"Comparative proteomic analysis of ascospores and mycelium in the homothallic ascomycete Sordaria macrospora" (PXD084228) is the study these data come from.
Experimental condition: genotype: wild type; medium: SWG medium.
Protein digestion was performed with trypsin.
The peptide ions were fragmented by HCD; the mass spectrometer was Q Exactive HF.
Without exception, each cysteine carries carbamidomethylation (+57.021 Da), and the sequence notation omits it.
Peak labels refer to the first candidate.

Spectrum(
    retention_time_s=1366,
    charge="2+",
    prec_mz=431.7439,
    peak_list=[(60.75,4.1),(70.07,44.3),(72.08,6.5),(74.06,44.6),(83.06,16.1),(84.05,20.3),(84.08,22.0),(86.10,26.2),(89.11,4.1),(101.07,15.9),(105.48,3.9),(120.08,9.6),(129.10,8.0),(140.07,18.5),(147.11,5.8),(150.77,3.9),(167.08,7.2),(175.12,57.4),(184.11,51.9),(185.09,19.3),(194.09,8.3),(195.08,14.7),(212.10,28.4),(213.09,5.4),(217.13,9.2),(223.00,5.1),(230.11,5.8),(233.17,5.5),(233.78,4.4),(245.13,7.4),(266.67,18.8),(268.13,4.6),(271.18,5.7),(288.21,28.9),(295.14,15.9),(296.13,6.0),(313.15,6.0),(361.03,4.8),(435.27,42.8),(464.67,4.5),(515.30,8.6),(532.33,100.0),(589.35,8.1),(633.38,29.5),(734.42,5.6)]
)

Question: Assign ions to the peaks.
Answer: 175.12 = y1 +R | 288.21 = y2 +L | 435.27 = y3 +F | 532.33 = y4 +P | 266.67 = y4++ | 633.38 = y5 +T | 734.42 = y6 +T | 230.11 = b2 +QT | 271.18 = y2-NH3 | 515.30 = y4-NH3 | 212.10 = b2-H2O | 213.09 = b2-NH3 | 313.15 = b3-H2O | 101.07 = a1 | 217.13 = internal-PF-CO | 245.13 = internal-PF | 70.07 = imm. P | 74.06 = imm. T | 84.05 = imm. Q-NH3 | 86.10 = imm. L/I | 120.08 = imm. F

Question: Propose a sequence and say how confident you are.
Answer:
- QTTPFLR (99%)

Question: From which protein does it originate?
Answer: Proline--tRNA ligase (SMACR_01158, A0A8S8ZFQ8), residues 191 to 197.